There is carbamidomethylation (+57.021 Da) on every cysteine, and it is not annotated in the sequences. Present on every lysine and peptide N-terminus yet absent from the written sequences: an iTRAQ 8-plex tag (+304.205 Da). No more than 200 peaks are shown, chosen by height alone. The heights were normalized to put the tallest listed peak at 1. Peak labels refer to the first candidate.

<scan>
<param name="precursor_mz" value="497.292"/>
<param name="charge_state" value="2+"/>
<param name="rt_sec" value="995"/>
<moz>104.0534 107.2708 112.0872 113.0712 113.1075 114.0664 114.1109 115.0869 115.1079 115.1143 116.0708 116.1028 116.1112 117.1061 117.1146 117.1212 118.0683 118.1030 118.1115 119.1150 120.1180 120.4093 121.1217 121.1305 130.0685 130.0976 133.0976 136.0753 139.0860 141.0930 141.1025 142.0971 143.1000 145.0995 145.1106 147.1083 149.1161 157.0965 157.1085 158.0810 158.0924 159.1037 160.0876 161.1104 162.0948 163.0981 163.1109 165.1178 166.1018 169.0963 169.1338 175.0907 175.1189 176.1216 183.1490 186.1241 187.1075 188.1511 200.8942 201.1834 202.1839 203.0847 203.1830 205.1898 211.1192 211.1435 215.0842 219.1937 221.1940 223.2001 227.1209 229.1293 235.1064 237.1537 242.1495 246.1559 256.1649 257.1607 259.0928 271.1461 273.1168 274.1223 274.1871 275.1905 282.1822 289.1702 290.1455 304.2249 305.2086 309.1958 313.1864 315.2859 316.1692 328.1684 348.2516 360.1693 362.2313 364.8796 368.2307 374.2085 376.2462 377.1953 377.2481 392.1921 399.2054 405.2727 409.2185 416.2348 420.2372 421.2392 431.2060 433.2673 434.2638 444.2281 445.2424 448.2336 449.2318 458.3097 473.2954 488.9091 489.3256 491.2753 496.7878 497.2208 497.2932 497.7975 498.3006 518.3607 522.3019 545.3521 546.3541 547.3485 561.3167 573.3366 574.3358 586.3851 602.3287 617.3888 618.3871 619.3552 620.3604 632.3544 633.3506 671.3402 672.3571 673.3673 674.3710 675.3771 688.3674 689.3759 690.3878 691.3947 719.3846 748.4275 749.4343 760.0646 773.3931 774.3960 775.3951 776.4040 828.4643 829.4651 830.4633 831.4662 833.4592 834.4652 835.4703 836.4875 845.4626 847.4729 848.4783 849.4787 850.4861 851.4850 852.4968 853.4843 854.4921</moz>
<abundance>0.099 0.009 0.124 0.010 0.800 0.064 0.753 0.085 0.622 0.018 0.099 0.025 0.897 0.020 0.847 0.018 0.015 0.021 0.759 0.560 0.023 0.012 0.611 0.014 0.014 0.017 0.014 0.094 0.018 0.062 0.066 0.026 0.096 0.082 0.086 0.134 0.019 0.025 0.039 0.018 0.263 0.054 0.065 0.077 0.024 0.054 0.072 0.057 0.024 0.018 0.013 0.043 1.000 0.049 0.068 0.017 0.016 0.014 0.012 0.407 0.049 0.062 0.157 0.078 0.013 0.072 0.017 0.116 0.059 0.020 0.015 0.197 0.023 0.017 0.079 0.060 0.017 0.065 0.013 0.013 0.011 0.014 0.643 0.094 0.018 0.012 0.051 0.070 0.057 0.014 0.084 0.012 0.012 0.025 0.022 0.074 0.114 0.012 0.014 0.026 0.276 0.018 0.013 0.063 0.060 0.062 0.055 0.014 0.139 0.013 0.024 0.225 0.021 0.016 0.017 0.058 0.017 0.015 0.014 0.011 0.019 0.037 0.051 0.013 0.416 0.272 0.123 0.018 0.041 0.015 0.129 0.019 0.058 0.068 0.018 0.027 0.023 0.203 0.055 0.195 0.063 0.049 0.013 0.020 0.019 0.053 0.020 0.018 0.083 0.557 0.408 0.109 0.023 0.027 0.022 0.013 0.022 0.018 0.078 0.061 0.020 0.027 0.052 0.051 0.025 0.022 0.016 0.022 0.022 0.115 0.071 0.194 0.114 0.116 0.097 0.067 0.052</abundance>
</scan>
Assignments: 175.12 is y1, 116.11 is reporter ion, 117.11 is reporter ion, 113.11 is reporter ion, 118.11 is reporter ion, 114.11 is reporter ion, 115.11 is reporter ion, 121.12 is reporter ion, 119.12 is reporter ion, 497.29 is precursor++, 497.80 is precursor++ M+1, 158.09 is y1-NH3, 433.27 is b2, 617.39 is b4, 229.13 is y2-NH3, 546.35 is b3, 112.09 is immonium R-NH3, 498.30 is precursor++ M+2, 362.23 is b1, 104.05 is immonium M, 360.17 is y3-NH3, 405.27 is a2, 246.16 is y2, 561.32 is y5, 448.23 is y4, 618.39 is b4 M+1, 632.35 is y6, 176.12 is y1 M+1, 157.11 is y1-H2O, 748.43 is b5, 116.10 is reporter ion, 431.21 is y4-NH3, 120.12 is reporter ion, 749.43 is b5 M+1, 118.10 is reporter ion, 117.11 is reporter ion, 377.20 is y3, 117.12 is reporter ion, 518.36 is a3, 115.11 is reporter ion, 256.16 is internal AIA, 274.12 is internal AMA, 316.17 is internal IAM
Rank 1: GAIAMAR
Estimated confidence: high, 98%
PTMs: only the fixed ones | Elemental formula: C35[13C]7H76N13[15N]O11S | Monoisotopic mass: 992.5744 Da | Intensity explained: 55% | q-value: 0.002 | Protein match: Peptidyl-prolyl cis-trans isomerase (ppiB, B0JTK1) | Position in protein: 177-183 | Protein's organism: Microcystis aeruginosa | Neutral mass: 992.569 Da | Order taken from the database: none

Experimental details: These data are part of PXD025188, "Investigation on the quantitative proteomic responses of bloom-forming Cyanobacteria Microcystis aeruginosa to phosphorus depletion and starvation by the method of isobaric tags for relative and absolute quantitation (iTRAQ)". Organism: Microcystis aeruginosa. Recorded for this sample: strain: FACHB-905; material: cells; medium: BG-11 with varied phosphorus; time: 7 days; mixed conditions: phosphorus 5.4 mg/L (2 replicates), 0.054 mg/L (3 replicates), 0 mg/L (3 replicates); fraction: SCX fraction 6. The proteins underwent trypsin digestion. How were the spectra acquired? On Q Exactive HF, using HCD.